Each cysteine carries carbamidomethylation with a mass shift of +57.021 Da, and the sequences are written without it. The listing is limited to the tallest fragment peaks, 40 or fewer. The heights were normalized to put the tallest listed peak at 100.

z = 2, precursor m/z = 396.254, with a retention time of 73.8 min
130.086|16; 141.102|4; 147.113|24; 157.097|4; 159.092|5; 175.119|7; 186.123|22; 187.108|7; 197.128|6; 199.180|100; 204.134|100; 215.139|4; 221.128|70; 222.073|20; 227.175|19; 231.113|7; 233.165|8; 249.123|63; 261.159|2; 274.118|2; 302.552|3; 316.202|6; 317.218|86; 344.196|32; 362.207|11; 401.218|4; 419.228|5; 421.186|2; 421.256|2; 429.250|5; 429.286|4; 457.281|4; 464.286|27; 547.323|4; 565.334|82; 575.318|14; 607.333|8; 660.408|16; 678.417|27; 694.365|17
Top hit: LLTFLGK, probability 0.99
Monoisotopic mass: 790.4953 Da
Cleavages seen: 6 of 6
Source protein: Anion-transporting ATPase-like domain-containing protein (KK1_045994, A0A151QSE4)
Taxon: Cajanus cajan
Neutral mass: 790.493 Da
Annotated peaks: 199.18 a2; 204.13 y2; 317.22 y3; 565.33 y5; 221.13 TF-CO internal; 249.12 TF internal; 344.20 LTF-H2O internal; 678.42 y6; 464.29 y4; 147.11 y1; 186.12 y2-H2O; 227.18 b2; 660.41 y6-H2O; 130.09 y1-NH3; 362.21 LTF internal; 233.17 FL-CO internal; 231.11 TF-H2O internal; 187.11 y2-NH3; 197.13 LT-H2O internal; 419.23 TFLG internal; 215.14 LT internal; 547.32 y5-H2O; 457.28 b4-H2O; 261.16 FL internal

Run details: The material is from Cajanus cajan. Leaf protein extraction, FASP digestion with trypsin, C18 stage-tip cleanup, LC-MS/MS on Q Exactive HF. Conditions of this sample: material: leaf. The proteins had been digested by trypsin. What were the spectra measured on? Q Exactive HF.